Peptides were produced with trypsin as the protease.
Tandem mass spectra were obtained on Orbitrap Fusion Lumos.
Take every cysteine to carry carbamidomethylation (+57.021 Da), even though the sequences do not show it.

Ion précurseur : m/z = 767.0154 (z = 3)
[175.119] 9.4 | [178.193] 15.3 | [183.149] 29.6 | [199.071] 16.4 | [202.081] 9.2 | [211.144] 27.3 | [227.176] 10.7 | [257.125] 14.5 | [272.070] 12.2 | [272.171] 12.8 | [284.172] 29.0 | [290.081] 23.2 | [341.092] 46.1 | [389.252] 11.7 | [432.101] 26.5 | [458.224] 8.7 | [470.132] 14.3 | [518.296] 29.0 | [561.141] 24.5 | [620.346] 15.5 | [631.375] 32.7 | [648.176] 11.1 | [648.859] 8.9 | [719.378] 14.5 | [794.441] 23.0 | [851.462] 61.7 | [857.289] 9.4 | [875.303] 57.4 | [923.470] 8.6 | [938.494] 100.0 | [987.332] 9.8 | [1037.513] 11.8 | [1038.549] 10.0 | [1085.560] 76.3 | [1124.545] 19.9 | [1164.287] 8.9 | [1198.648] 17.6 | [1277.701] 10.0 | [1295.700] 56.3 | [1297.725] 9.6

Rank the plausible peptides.
[-17.0265]-QCCESNLEPLFSGYIETLR (prob. 0.99)

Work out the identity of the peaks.
y(1) at 175.119 | y(3) at 389.252 | y(4) at 518.296 | y(5) at 631.375 | y(6) at 794.441 | y(7) at 851.462 | y(8) at 938.494 | y(9) at 1085.560 | y(10) at 1198.648 | y(11) at 1295.700 | b(2) at 272.070 | b(3) at 432.101 | b(4) at 561.141 | b(5) at 648.176 | b(7) at 875.303 | b(7)-H2O at 857.289 | PL-CO internal at 183.149 | SN internal at 202.081 | PL internal at 211.144 | CE internal at 290.081

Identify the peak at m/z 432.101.
The ion at m/z 432.101 is b(3), corresponding to the first 3 residues (QCC), charge 1+.

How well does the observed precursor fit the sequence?
The calculated m/z equals 767.0172; accordingly, the error equals -2.3 ppm.

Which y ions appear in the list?
y1, y3, y4, y5, y6, y7, y8, y9, y10 and y11.